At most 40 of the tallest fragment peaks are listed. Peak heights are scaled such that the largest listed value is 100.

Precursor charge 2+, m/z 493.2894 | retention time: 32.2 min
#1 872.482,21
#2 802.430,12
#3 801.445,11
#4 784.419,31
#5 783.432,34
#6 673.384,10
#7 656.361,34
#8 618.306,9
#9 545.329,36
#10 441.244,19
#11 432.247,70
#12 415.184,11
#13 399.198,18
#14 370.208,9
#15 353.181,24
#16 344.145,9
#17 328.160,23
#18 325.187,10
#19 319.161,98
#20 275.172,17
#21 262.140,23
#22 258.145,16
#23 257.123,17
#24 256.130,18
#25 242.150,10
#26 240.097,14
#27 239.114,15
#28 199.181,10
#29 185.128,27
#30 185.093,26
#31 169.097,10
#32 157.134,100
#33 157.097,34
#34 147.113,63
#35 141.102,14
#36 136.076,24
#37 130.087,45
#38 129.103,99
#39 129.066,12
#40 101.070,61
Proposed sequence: LAQQIIGDK 0.99
Monoisotopic mass: 984.5604 Da
Explained intensity: 74%
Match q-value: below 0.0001
Measured neutral mass: 984.564 Da
Fragment assignments:
- a2, 157.13
- y1-H2O, 129.10
- y3, 319.16
- y4, 432.25
- y1, 147.11
- Imm-Q, 101.07
- y1-NH3, 130.09
- y5, 545.33
- y7-H2O, 783.43
- y6-NH3, 656.36
- y7-NH3, 784.42
- b2, 185.13
- internal-AQQ, 328.16
- y2, 262.14
- y8, 872.48
- b4, 441.24
- internal-QQ, 257.12
- y7, 801.45
- y6, 673.38
- internal-QI, 242.15
- internal-QQI, 370.21

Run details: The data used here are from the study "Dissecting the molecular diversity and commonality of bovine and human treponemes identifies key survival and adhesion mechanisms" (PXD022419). Conditions of this sample: material: cell pellet. The enzyme used for digestion was trypsin. The mass spectrometer was Q Exactive.